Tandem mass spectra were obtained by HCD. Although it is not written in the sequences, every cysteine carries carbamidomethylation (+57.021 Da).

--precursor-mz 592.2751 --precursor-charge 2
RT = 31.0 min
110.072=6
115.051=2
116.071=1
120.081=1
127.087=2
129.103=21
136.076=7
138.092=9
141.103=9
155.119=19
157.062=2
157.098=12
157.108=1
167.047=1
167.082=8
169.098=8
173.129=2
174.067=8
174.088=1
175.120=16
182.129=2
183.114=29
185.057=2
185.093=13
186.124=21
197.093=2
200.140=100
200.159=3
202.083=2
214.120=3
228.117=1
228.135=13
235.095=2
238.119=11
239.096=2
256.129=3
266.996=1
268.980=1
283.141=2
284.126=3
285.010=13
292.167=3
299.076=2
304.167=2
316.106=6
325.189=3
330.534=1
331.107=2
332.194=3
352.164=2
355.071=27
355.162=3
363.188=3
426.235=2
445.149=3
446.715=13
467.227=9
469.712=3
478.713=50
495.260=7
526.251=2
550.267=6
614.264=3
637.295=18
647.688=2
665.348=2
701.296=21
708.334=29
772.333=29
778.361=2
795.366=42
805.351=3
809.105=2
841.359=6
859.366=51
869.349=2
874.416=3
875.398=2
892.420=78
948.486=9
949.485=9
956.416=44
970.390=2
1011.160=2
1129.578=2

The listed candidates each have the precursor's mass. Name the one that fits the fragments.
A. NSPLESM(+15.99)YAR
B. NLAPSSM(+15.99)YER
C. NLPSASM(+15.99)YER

Answer: C

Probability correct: 99%
Labelled peaks: 175.120 (y1); 304.167 (y2); 467.227 (y3); 614.264 (y4); 701.296 (y5); 772.333 (y6); 859.366 (y7); 956.416 (y8); 478.713 (y8++); 228.135 (b2); 325.189 (b3); 157.108 (y1-H2O); 550.267 (y4-CH4SO); 637.295 (y5-CH4SO); 708.334 (y6-CH4SO); 795.366 (y7-CH4SO); 841.359 (y7-H2O); 892.420 (y8-CH4SO); 446.715 (y8-CH4SO++); 469.712 (y8-H2O++); 526.251 (y9-H2O++); 200.140 (a2); 157.098 (int. PS-CO); 167.082 (int. PS-H2O); 185.093 (int. PS); 238.119 (int. PSA-H2O); 256.129 (int. PSA); 136.076 (Y immonium)